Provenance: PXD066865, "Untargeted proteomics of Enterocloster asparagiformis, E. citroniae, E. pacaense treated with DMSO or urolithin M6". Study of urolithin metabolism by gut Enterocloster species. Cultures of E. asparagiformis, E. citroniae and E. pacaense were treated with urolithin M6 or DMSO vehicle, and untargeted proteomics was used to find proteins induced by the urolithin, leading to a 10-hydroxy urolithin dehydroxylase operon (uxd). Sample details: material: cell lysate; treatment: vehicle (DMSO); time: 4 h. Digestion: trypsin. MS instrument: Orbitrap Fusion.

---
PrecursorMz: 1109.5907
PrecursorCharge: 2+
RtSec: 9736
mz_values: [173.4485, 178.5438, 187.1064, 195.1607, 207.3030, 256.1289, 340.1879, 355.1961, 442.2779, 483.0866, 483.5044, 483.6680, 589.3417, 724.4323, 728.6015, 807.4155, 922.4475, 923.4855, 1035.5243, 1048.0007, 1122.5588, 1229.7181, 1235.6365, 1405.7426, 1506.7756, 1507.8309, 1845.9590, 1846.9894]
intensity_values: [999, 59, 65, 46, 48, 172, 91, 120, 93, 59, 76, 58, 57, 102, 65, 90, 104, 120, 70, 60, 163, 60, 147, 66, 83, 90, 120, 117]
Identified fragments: [(442.2779, "y4"), (589.3417, "y5 +F"), (807.4155, "y7 +SM"), (922.4475, "y8 +D"), (1035.5243, "y9 +I"), (1122.5588, "y10 +S"), (1235.6365, "y11 +L"), (1405.7426, "y13 +GI"), (1506.7756, "y14 +T"), (1845.9590, "y17 +PLE"), (923.4855, "y17 2+"), (187.1064, "b2 +SV"), (256.1289, "b3-H2O"), (355.1961, "b4-H2O")]
Putative IDs:
* SVSVPLETGILSIDSMFPIGR: high
Modifications: none | Monoisotopic mass: 2217.1715 Da | Cleavages seen: 11 of 20 | Measured neutral mass: 2217.167 Da